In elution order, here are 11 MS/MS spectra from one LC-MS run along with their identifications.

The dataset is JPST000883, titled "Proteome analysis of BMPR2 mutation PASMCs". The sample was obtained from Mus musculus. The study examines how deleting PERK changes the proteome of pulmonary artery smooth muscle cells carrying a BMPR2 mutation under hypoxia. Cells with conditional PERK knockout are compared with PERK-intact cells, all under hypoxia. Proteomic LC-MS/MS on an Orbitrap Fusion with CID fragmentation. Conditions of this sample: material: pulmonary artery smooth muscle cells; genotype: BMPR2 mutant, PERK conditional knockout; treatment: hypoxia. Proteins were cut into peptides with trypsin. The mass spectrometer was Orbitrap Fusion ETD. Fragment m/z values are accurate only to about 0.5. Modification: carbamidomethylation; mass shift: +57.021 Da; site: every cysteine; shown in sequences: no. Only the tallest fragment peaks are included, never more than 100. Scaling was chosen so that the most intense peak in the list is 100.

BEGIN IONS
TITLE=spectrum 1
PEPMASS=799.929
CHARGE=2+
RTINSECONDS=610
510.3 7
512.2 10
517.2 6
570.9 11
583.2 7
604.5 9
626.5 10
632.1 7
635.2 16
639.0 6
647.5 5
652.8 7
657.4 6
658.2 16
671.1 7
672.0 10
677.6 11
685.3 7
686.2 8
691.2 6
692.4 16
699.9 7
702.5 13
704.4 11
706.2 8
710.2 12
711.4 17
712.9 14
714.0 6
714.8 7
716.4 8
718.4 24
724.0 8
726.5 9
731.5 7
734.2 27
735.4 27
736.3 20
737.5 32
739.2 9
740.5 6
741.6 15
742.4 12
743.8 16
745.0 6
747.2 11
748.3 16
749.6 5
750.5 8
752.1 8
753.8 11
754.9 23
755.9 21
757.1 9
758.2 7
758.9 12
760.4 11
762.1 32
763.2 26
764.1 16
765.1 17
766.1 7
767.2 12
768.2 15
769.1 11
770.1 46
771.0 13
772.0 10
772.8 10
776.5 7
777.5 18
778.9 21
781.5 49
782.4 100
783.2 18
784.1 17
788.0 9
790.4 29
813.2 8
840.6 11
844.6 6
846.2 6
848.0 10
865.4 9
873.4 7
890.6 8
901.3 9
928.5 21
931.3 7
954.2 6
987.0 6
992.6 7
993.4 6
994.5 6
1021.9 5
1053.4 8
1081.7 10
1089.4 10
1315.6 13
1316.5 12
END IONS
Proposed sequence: SKGSTKQEQDLLHK
Assignment confidence: fairly high, 90%
Calculated monoisotopic mass: 1597.8424 Da
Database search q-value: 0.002
Source protein: Myb-binding protein 1A (Mybbp1a, Q7TPV4)
Peak identities:
510.3: y4
692.4: y12 2+
992.6: y8-H2O
1089.4: b10
1315.6: b12
1316.5: b12 isotope

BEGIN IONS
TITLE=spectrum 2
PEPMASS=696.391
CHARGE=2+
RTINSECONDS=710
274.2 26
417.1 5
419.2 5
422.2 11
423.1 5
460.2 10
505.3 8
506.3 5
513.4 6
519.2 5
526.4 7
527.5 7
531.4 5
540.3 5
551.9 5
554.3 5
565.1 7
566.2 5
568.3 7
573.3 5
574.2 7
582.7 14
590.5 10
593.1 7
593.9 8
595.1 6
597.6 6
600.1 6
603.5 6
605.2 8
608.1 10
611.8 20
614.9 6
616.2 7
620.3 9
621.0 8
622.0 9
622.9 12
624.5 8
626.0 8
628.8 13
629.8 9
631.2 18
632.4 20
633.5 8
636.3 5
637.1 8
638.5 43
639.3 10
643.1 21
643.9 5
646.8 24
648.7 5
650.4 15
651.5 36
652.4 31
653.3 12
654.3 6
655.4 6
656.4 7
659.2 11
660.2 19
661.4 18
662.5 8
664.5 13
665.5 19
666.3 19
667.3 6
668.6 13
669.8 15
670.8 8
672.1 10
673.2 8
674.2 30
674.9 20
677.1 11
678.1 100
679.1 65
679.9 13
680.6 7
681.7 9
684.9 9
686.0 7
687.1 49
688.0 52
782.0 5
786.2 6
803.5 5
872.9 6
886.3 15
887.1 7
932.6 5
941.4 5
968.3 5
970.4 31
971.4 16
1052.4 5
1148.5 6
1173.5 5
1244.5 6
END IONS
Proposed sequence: KGVHPGKLDVEGR
Assignment confidence: fairly high, 90%
Calculated monoisotopic mass: 1390.7681 Da
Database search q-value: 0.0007
Source protein: Uveal autoantigen with coiled-coil domains and ankyrin repeats (Uaca, Q8CGB3)
Peak identities:
422.2: b4
460.2: y4
519.2: b5
632.4: y12 2+
687.1: precursor-H2O 2+
932.6: b9
970.4: y9
971.4: y9 isotope

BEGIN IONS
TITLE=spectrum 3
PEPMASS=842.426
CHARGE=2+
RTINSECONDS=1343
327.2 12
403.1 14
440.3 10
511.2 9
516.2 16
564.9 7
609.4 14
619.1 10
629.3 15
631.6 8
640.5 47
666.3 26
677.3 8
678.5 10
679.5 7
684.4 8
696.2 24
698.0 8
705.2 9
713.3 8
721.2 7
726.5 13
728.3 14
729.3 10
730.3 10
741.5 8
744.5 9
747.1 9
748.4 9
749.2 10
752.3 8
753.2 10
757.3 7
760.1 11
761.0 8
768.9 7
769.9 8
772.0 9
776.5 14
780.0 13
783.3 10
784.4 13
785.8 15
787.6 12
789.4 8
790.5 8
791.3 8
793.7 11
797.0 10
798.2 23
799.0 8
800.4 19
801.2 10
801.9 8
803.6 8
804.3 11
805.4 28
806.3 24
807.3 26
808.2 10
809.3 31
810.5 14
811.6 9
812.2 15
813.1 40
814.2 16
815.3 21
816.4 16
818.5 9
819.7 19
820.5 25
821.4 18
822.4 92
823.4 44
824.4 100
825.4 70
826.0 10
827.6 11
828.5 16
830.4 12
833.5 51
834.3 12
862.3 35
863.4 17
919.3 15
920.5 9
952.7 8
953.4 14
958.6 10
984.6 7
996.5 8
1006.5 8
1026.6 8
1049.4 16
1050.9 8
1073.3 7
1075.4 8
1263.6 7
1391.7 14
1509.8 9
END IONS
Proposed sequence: FKENVEDGRASIYR
Assignment confidence: high, 99%
Calculated monoisotopic mass: 1682.8376 Da
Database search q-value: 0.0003
Source protein: Dimethylaniline monooxygenase [N-oxide-forming] 2 (Fmo2, Q8K2I3)
Peak identities:
609.4: y5
640.5: y11 2+
730.3: b6-NH3
748.4: y6-NH3
768.9: y13 2+
822.4: y7
823.4: y7 isotope
833.5: precursor-H2O 2+
862.3: b7
863.4: b7 isotope
919.3: b8
920.5: b8 isotope
1075.4: b9
1391.7: y12-NH3
1509.8: b13

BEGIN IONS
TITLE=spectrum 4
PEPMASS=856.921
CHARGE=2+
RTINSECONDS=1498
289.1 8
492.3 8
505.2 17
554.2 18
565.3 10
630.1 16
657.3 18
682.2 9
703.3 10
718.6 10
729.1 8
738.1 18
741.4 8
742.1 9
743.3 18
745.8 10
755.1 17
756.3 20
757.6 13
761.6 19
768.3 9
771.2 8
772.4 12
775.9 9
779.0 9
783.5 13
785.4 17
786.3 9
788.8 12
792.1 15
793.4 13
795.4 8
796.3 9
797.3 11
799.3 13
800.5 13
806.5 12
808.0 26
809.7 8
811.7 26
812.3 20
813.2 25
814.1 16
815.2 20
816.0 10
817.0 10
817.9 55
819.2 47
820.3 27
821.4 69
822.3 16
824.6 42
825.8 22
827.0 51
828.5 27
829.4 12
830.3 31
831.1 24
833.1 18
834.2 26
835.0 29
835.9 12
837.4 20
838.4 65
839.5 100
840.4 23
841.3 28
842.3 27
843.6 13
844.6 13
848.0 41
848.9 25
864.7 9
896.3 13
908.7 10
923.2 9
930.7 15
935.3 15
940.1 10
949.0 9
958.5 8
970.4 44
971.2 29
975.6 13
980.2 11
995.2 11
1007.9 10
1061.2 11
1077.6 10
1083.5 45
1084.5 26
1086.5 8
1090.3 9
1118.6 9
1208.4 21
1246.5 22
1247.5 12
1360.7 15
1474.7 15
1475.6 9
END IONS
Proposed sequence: THDLYIQSHISENR
Assignment confidence: high, 99%
Calculated monoisotopic mass: 1711.8278 Da
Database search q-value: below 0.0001
Source protein: Guanine deaminase (Gda, Q9R111)
Peak identities:
289.1: y2
505.2: y4
630.1: b5
738.1: y12 2+
743.3: b6
806.5: y13 2+
848.0: precursor-H2O 2+
958.5: b8
970.4: y8
971.2: y8 isotope
1083.5: y9
1084.5: y9 isotope
1208.4: b10
1246.5: y10
1247.5: y10 isotope
1474.7: y12
1475.6: y12 isotope

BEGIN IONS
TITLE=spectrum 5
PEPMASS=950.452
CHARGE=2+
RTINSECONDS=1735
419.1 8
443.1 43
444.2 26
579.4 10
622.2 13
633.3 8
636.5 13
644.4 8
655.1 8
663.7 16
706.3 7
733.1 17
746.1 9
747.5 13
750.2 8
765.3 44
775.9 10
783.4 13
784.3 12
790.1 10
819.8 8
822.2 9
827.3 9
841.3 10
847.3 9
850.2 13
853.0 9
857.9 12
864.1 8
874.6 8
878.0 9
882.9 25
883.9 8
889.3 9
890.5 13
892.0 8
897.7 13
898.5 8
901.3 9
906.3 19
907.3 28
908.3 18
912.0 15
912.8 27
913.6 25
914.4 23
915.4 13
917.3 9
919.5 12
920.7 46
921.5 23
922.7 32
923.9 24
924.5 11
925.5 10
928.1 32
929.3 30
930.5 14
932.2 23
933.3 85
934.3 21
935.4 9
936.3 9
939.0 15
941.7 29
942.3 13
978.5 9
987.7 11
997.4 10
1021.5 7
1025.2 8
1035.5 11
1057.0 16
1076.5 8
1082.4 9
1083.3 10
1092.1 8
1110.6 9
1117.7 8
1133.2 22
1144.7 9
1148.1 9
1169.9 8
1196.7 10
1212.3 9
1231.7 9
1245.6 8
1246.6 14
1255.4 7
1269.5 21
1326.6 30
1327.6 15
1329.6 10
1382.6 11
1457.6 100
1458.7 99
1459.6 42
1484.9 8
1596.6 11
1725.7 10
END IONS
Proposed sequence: FRDVLGHEQYPDHMR
Assignment confidence: high, 98%
Calculated monoisotopic mass: 1898.8846 Da
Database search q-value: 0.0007
Source protein: Transmembrane glycoprotein NMB (Gpnmb, Q99P91)
Peak identities:
419.1: b3
443.1: y3
655.1: y5
941.7: precursor-H2O 2+
1082.4: b9
1212.3: y9
1245.6: b10
1269.5: y10
1382.6: y11
1457.6: b12
1458.7: b12 isotope
1596.6: y13
1725.7: b14

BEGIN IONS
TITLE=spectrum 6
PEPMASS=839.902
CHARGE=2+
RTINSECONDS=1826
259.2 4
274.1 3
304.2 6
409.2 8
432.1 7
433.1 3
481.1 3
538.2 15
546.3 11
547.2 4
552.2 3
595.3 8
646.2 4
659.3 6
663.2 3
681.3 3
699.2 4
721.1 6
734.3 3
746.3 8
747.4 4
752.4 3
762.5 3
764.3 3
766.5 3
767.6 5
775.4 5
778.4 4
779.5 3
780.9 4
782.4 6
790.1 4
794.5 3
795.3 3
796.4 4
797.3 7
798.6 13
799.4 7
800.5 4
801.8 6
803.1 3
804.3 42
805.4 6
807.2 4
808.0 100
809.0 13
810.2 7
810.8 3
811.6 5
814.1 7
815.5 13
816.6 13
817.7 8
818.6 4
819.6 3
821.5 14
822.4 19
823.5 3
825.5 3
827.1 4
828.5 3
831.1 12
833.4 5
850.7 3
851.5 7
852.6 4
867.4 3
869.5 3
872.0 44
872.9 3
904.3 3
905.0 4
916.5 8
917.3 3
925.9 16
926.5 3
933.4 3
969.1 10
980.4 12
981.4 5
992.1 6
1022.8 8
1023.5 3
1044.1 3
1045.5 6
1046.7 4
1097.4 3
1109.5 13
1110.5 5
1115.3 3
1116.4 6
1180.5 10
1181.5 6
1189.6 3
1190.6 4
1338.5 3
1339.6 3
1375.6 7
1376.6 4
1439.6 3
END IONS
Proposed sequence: TSDEILCEGELEKR
Assignment confidence: fairly high, 90%
Calculated monoisotopic mass: 1677.7880 Da
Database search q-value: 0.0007
Source protein: Pleckstrin homology-like domain family A member 2 (Phlda2, O08969)
Peak identities:
304.2: b3
546.3: b5
547.2: b5 isotope
659.3: b6
831.1: precursor-H2O 2+

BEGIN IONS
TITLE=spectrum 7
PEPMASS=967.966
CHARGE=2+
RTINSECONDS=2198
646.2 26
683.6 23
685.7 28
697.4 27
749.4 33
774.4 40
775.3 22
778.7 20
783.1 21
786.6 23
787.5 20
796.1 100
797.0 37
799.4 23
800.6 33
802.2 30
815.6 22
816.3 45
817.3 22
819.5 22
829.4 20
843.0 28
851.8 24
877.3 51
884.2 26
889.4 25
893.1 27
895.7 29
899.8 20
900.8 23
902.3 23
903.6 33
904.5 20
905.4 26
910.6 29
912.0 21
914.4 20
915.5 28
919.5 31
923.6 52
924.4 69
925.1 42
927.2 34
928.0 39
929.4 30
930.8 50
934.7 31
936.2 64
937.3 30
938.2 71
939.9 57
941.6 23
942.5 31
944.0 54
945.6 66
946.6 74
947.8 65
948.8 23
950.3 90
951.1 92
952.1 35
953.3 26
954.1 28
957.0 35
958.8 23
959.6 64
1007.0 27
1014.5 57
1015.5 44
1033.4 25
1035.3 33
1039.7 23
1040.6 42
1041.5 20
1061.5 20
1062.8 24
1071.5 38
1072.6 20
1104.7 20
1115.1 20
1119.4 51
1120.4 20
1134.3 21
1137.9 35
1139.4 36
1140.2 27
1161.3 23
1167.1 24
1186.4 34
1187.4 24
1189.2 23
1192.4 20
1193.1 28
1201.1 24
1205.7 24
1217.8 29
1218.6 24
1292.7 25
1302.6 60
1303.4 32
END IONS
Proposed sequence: GTADVTRDLQEMKEEGR
Assignment confidence: fairly high, 90%
Calculated monoisotopic mass: 1933.9164 Da
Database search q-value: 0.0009
Source protein: Solute carrier family 2, facilitated glucose transporter member 1 (Slc2a1, P17809)
Peak identities:
749.4: y6
796.1: y13 2+
799.4: b8-NH3
816.3: b8
817.3: b8 isotope
929.4: b9
1119.4: y9
1120.4: y9 isotope
1186.4: b11
1187.4: b11 isotope

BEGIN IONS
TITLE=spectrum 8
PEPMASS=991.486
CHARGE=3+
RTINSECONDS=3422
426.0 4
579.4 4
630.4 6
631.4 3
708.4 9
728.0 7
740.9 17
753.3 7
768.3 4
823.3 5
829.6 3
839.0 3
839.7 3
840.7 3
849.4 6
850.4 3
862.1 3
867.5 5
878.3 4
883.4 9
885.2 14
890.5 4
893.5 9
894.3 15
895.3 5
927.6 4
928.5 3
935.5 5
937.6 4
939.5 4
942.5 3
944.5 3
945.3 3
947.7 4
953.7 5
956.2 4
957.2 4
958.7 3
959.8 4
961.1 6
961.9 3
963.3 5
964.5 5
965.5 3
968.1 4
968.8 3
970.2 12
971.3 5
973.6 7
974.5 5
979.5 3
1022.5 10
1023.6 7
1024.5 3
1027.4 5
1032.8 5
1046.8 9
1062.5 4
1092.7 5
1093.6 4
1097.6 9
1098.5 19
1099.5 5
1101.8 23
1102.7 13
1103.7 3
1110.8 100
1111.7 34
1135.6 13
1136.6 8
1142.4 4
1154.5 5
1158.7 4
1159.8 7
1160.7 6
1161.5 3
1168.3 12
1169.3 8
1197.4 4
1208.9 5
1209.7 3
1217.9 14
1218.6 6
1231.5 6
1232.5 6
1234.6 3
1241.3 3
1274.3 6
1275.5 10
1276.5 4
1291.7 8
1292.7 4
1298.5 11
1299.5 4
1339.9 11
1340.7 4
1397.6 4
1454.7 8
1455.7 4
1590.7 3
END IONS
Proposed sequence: YMMIVDPAISSAGPAGSYRPYDEGLRR
Assignment confidence: fairly high, 90%
Calculated monoisotopic mass: 2971.4320 Da
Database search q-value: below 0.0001
Source protein: Lysosomal alpha-glucosidase (Gaa, P70699)
Peak identities:
630.4: y5
631.4: y5 isotope
708.4: b14-H2O 2+ or y20 3+
740.9: y21 3+
753.3: b6
883.4: y16 2+
890.5: y7-H2O
893.5: y25 3+ or a8
970.2: y18 2+
1101.8: y21-H2O 2+
1110.8: y21 2+
1168.3: y22 2+
1217.9: y23 2+
1274.3: y24 2+
1339.9: y25 2+

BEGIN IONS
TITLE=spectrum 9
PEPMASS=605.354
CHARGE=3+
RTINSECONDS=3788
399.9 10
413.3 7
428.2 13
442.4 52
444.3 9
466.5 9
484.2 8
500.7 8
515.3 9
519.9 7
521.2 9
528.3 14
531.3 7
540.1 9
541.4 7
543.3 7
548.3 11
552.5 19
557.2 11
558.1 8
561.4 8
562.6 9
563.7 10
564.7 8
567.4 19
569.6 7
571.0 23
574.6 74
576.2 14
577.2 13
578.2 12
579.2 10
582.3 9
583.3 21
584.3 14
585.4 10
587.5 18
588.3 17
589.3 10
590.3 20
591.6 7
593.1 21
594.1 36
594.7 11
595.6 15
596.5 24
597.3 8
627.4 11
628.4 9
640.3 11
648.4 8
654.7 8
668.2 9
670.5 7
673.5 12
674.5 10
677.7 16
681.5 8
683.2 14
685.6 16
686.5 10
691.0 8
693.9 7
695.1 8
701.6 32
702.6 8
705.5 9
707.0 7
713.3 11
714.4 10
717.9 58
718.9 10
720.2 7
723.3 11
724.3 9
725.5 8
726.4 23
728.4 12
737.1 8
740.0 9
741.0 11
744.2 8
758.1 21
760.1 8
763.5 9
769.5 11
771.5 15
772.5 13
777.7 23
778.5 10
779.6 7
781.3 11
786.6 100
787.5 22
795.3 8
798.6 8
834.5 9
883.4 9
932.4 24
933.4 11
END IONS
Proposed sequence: NKGITMLEEIKLPSIK
Assignment confidence: high, 99%
Calculated monoisotopic mass: 1813.0383 Da
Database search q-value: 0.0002
Source protein: Platelet-derived growth factor receptor alpha (Pdgfra, P26618)
Peak identities:
413.3: b4
444.3: y4 or b8 2+
557.2: y5
685.6: y6
701.6: y12 2+
758.1: y13 2+
786.6: y14 2+
798.6: y7
834.5: b15 2+

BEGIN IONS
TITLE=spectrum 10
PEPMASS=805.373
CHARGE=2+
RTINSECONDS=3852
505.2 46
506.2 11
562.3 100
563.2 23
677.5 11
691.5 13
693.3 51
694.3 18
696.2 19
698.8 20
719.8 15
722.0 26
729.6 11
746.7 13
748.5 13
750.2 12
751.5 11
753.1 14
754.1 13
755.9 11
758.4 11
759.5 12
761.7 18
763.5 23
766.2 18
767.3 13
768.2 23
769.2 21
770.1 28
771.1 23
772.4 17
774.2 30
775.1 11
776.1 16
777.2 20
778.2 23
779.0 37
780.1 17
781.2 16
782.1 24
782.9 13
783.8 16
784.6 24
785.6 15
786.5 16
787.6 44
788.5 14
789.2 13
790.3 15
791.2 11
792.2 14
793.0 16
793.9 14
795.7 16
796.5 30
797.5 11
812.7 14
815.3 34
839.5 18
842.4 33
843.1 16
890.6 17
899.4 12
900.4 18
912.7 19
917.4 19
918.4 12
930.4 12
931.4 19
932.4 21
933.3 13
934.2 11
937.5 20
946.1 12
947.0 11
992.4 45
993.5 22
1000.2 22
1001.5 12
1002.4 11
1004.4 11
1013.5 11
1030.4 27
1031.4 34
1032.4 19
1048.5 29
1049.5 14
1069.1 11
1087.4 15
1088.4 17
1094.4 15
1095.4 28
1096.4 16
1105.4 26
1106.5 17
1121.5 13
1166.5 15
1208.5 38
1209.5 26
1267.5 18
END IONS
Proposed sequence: NSSLSEWLMGPTCK
Assignment confidence: high, 99%
Calculated monoisotopic mass: 1608.7276 Da
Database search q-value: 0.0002
Source protein: Nuclear receptor coactivator 4 (Ncoa4, Q5U4H9)
Peak identities:
505.2: y4
506.2: y4 isotope
562.3: y5
563.2: y5 isotope
693.3: y6
694.3: y6 isotope
796.5: precursor-H2O 2+
899.4: b8-H2O
900.4: b8-NH3
917.4: b8
918.4: b8 isotope
992.4: y8
993.5: y8 isotope
1030.4: b9-H2O
1031.4: b9-NH3
1032.4: b9-NH3 isotope
1048.5: b9
1049.5: b9 isotope
1088.4: b10-NH3
1105.4: b10
1106.5: b10 isotope
1121.5: y9
1208.5: y10
1209.5: y10 isotope

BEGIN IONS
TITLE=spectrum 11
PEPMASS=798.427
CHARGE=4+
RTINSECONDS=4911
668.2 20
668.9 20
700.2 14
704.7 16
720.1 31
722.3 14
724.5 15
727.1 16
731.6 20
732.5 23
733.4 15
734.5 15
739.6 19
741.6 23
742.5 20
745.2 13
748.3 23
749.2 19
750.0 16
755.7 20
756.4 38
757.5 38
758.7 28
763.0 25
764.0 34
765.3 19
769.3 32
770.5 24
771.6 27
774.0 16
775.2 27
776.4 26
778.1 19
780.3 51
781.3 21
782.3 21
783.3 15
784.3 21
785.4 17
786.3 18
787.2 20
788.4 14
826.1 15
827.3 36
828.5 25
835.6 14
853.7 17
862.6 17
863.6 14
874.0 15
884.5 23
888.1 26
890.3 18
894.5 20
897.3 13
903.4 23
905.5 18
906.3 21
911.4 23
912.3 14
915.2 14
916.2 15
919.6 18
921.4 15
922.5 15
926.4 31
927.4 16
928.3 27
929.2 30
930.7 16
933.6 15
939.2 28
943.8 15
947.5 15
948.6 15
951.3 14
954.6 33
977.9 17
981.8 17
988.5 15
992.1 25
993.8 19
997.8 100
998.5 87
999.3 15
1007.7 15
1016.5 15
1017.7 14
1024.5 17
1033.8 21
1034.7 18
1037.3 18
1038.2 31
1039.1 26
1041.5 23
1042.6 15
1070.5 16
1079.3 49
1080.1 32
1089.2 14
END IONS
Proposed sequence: TVTSAAMTSALPIIQKLEPQIAVANTYACK
Assignment confidence: fairly high, 90%
Calculated monoisotopic mass: 3189.6778 Da
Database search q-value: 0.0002
Source protein: Perilipin-2 (Plin2, P43883)
Peak identities:
720.1: y19 3+
756.4: y6
827.3: y7
921.4: b10
926.4: y8
927.4: y8 isotope
997.8: y28 3+ or y9
1079.3: y19 2+